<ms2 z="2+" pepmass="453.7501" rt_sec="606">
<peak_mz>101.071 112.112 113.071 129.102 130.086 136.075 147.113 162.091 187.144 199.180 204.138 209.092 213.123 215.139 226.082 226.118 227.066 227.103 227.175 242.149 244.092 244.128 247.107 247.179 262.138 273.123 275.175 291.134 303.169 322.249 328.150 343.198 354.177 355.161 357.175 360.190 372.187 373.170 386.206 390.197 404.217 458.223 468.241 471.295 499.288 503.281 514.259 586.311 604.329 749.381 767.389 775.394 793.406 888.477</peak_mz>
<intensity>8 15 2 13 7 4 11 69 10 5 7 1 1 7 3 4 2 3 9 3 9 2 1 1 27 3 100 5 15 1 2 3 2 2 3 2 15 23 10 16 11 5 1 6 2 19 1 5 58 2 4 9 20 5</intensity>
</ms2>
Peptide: IFELEQK (prob. 90%)
Modifications: none | Chemical formula: C42H67N9O13 | Monoisotopic mass: 905.4858 Da | Share of listed intensity explained: 42% | Bonds covered: 5 of 6 | Precursor neutral mass: 905.486 Da | Order taken from the database: F2-E3
Explained peaks:
101.071 immonium Q
129.102 y1-H2O
130.086 y1-NH3
147.113 y1
275.175 y2
372.187 b3-H2O
386.206 y3-H2O
390.197 b3
404.217 y3
499.288 y4-H2O
503.281 b4
775.394 y6-H2O
793.406 y6

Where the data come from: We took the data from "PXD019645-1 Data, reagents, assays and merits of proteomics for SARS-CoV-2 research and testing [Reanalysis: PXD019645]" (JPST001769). Cleaved with trypsin. Data acquired on Orbitrap Fusion Lumos.